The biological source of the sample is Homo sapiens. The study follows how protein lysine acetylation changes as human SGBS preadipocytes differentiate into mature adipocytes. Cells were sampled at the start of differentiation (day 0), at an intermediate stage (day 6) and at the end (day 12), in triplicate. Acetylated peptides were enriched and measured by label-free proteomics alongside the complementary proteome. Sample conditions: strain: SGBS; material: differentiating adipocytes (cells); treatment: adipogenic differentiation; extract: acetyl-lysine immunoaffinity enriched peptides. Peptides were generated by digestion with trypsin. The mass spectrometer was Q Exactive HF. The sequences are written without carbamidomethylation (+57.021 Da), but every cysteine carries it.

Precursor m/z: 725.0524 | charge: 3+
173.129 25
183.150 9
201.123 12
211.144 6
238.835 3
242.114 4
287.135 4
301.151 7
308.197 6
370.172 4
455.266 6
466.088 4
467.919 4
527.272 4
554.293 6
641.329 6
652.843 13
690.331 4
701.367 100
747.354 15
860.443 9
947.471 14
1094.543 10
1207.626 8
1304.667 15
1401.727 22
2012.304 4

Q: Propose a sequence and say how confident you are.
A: SLTGTQALPPLFSLGYHQSR - 99%

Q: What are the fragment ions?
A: 527.27 [y4] | 690.33 [y5] | 747.35 [y6] | 860.44 [y7] | 947.47 [y8] | 1094.54 [y9] | 1207.63 [y10] | 1304.67 [y11] | 652.84 [y11++] | 1401.73 [y12] | 701.37 [y12++] | 201.12 [b2] | 641.33 [b7-H2O] | 173.13 [a2] | 183.15 [internal LP-CO] | 211.14 [internal LP] | 287.14 [internal GTQ] | 301.15 [internal TQA] | 308.20 [internal LPP] | 455.27 [internal PPLF]